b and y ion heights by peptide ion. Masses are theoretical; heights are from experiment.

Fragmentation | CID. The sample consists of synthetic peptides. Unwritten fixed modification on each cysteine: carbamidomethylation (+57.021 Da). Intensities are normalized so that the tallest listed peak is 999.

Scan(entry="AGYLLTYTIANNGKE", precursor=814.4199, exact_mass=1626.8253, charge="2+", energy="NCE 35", ions={276.155: (32, "y2"), 292.129: (85, "b3"), 333.177: (87, "y3"), 373.196: (4, "y7 2+"), 405.213: (195, "b4"), 447.220: (154, "y4"), 505.251: (1, "y9 2+"), 518.297: (311, "b5"), 561.263: (613, "y5"), 612.317: (7, "y11 2+"), 619.345: (223, "b6"), 632.300: (944, "y6"), 668.859: (34, "y12 2+"), 740.893: (159, "b14 2+"), 745.384: (438, "y7"), 750.391: (38, "y13 2+"), 782.408: (270, "b7"), 846.432: (677, "y8"), 883.456: (184, "b8"), 996.540: (214, "b9"), 1009.495: (666, "y9"), 1067.577: (272, "b10"), 1110.543: (999, "y10"), 1181.620: (122, "b11"), 1223.627: (321, "y11"), 1295.663: (129, "b12"), 1336.711: (56, "y12"), 1352.684: (97, "b13"), 1480.779: (22, "b14")})

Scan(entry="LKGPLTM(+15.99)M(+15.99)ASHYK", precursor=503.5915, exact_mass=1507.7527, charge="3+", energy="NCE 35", ions={147.113: (2, "y1"), 224.121: (1, "y3 2+"), 242.186: (91, "b2"), 255.176: (1, "b5 2+"), 299.208: (6, "b3"), 303.156: (2, "y5 2+"), 305.700: (2, "b6 2+"), 310.176: (31, "y2"), 376.673: (13, "y6 2+"), 379.217: (11, "b7 2+"), 396.261: (9, "b4"), 447.235: (19, "y3"), 450.191: (39, "y7 2+"), 452.735: (7, "b8 2+"), 488.254: (12, "b9 2+"), 509.345: (6, "b5"), 531.770: (5, "b10 2+"), 534.267: (42, "y4"), 557.257: (6, "y9 2+"), 600.299: (29, "b11 2+"), 605.304: (68, "y5"), 605.783: (68, "y10 2+"), 610.392: (17, "b6"), 634.294: (999, "y11 2+"), 681.831: (29, "b12 2+"), 698.342: (99, "y12 2+"), 752.340: (29, "y6"), 757.428: (6, "b7"), 899.375: (5, "y7"), 904.463: (1, "b8"), 975.500: (1, "b9"), 1000.423: (4, "y8"), 1062.532: (1, "b10"), 1113.507: (2, "y9")})

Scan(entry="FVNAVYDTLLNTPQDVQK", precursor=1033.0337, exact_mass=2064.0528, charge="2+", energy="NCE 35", ions={361.187: (19, "b3"), 374.240: (55, "y3"), 432.224: (72, "b4"), 489.267: (73, "y4"), 531.293: (121, "b5"), 578.322: (20, "y10 2+"), 617.325: (41, "y5"), 686.359: (16, "y12 2+"), 694.356: (81, "b6"), 714.378: (999, "y6"), 767.891: (19, "y13 2+"), 809.383: (145, "b7"), 815.426: (620, "y7"), 817.425: (29, "y14 2+"), 910.430: (174, "b8"), 929.469: (795, "y8"), 959.499: (51, "y17 2+"), 1042.553: (519, "y9"), 1136.599: (435, "b10"), 1155.637: (226, "y10"), 1250.642: (290, "b11"), 1256.684: (206, "y11"), 1351.689: (591, "b12"), 1371.711: (258, "y12"), 1448.742: (19, "b13"), 1534.775: (484, "y13"), 1576.801: (36, "b14"), 1633.843: (72, "y14"), 1691.828: (51, "b15"), 1704.880: (25, "y15"), 1790.896: (95, "b16"), 1917.992: (4, "y17"), 1918.954: (50, "b17")})

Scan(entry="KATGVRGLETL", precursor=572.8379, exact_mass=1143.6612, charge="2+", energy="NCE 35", ions={200.139: (123, "b2"), 229.142: (5, "b5 2+"), 233.150: (183, "y2"), 301.187: (50, "b3"), 307.193: (2, "b6 2+"), 358.208: (14, "b4"), 362.192: (28, "y3"), 392.245: (66, "b8 2+"), 394.237: (5, "y7 2+"), 456.767: (729, "b9 2+"), 457.277: (729, "b5"), 473.272: (11, "y9 2+"), 475.276: (23, "y4"), 507.291: (805, "b10 2+"), 508.790: (20, "y10 2+"), 532.298: (32, "y5"), 613.378: (135, "b6"), 670.399: (25, "b7"), 688.399: (155, "y6"), 783.484: (178, "b8"), 787.467: (85, "y7"), 844.489: (347, "y8"), 912.526: (330, "b9"), 945.536: (975, "y9"), 1013.574: (32, "b10"), 1016.573: (999, "y10")})

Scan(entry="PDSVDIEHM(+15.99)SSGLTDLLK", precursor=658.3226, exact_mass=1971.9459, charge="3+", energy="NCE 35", ions={187.144: (4, "y3 2+"), 213.087: (98, "b2"), 260.197: (37, "y2"), 295.181: (8, "y5 2+"), 300.119: (58, "b3"), 373.281: (77, "y3"), 380.234: (19, "y7 2+"), 399.187: (34, "b4"), 447.204: (78, "b8 2+"), 467.266: (10, "y9 2+"), 488.308: (50, "y4"), 514.214: (150, "b5"), 520.721: (95, "b9 2+"), 540.784: (43, "y10 2+"), 564.237: (59, "b10 2+"), 589.356: (91, "y5"), 607.753: (37, "b11 2+"), 609.313: (225, "y11 2+"), 627.298: (99, "b6"), 673.835: (45, "y12 2+"), 692.806: (15, "b13 2+"), 702.440: (45, "y6"), 730.377: (358, "y13 2+"), 743.330: (30, "b14 2+"), 756.341: (143, "b7"), 759.461: (181, "y7"), 787.890: (502, "y14 2+"), 800.843: (130, "b15 2+"), 837.424: (205, "y15 2+"), 846.493: (115, "y8"), 857.385: (92, "b16 2+"), 880.940: (999, "y16 2+"), 893.400: (57, "b8"), 913.927: (49, "b17 2+"), 933.525: (210, "y9"), 938.454: (500, "y17 2+"), 1040.435: (7, "b9"), 1080.561: (65, "y10"), 1127.467: (5, "b10"), 1217.620: (12, "y11"), 1271.521: (4, "b12"), 1346.662: (9, "y12"), 1384.605: (2, "b13"), 1459.746: (1, "y13"), 1485.653: (1, "b14"), 1600.680: (1, "b15"), 1713.764: (1, "b16")})